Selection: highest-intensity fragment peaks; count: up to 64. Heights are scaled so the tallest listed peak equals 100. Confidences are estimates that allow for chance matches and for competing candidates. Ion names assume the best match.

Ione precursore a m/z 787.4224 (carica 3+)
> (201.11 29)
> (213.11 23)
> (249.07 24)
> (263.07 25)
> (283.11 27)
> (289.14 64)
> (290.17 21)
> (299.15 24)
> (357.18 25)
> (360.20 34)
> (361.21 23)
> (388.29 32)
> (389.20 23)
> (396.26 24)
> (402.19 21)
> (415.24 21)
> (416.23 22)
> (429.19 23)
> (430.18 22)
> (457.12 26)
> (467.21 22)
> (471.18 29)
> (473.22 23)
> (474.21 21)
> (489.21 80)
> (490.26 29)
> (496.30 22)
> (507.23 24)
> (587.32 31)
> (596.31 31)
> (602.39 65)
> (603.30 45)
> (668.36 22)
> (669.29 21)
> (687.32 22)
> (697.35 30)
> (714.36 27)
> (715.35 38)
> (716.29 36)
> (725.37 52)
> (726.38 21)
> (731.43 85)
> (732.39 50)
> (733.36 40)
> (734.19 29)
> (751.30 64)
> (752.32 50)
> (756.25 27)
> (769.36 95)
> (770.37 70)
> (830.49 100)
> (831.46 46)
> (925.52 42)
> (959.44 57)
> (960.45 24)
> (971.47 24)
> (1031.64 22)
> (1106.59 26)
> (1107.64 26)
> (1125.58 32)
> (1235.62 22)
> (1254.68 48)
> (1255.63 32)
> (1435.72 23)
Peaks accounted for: y3 (360.20) | y4 (489.21) | y5 (602.39) | y6 (731.43) | y7 (830.49) | y8 (959.44) | y9 (1106.59) | y10 (1235.62) | y12 (1435.72) | b2 (289.14) | b3 (402.19) | b5 (587.32) | b8 (925.52) | b10 (1125.58) | b11 (1254.68) | y6-NH3 (714.36) | y17-NH3^2 or y17-H2O^2 (971.47) | b19^2 or b10-H2O (1107.64) | y4 M+1 (490.26) | y6 M+1 (732.39) | y7 M+1 (831.46) | y8 M+1 (960.45) | b11 M+1 (1255.63)
Call: (+27.99)-LFLQGPKIAEEFEVELERGK (confidence 85%) / none of these (confidence 15%)
Modified residues: formylation on the N-terminus; Molecular formula: C108H170N26O33; Monoisotopic mass: 2359.2424 Da; Matched intensity: 44%; Backbone bonds with an ion: 12 of 19; Measured neutral mass: 2359.245 Da; Residues the ladder does not order: L1-F2, Q4-G5, P6-I8, A9-E10, R18-K20

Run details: Sampled organism(s): Homo sapiens. Proximity labeling with split TurboID in HEK293A cells co-transfected with NTD-RRP1B and CTD-PP1g, labeled with biotin for 4 h, to identify proteins near the RRP1B–PP1γ complex. Biotinylated proteins were affinity-purified and either digested on-bead or separated by SDS-PAGE. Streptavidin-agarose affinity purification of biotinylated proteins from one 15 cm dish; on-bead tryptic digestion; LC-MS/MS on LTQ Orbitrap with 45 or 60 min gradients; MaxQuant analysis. Sample conditions: strain: HEK293A; material: cells; genotype: co-transfected NTD-RRP1B and CTD-PP1g split TurboID; treatment: biotin labeling; time: 4 h biotin labeling; extract: streptavidin affinity purification, on-bead digestion. The sample was digested using trypsin. The instrument was LTQ Orbitrap, and the fragmentation method was HCD. Fragment m/z values are accurate only to about 0.5.